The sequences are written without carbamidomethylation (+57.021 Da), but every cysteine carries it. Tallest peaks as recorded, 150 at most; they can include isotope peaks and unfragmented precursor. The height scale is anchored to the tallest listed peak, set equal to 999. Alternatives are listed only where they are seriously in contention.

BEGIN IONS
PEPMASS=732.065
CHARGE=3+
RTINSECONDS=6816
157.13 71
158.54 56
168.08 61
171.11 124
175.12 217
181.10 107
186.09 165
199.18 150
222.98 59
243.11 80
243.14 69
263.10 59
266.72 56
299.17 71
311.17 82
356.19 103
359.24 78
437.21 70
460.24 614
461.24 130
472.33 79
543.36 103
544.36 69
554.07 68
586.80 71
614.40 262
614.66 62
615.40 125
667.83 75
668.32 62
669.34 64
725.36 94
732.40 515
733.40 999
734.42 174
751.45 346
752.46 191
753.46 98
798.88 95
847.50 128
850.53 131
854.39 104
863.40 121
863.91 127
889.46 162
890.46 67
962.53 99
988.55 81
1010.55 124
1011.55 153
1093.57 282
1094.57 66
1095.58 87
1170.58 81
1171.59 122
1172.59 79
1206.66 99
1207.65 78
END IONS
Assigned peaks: 460.24 y4, 889.46 y9, 734.42 b7, 847.50 b8 +L, 962.53 b9 +N[+0.9840], 1093.57 b10 +M, 1206.66 b11 +I, 199.18 a2, 437.21 internal GLEH, 461.24 y4 13C, 890.46 y9 13C, 1094.57 b10 13C, 1095.58 b10 13C2
Shortlist:
#1 LIGLEHALN[+0.9840]MIVSGTAIPSEK | 0.90
Calculated mass: 2193.1715 Da
Explained intensity: 26%
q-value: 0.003
From protein: Fused 3-hydroxybutyryl-CoA epimerase and delta(3)-cis-delta(2)-trans-enoyl-CoA isomerase and enoyl-CoA hydratase 3-hydroxyacyl-CoA dehydrogenase (fadB, Q1LM92)
Position in protein: 143-163
Protein's organism: Cupriavidus metallidurans

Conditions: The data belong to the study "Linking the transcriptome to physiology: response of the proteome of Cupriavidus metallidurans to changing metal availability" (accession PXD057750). The sample comes from Cupriavidus metallidurans CH34. Proteolysis: trypsin. The spectra come from Orbitrap Exploris 480, and fragmentation was by HCD.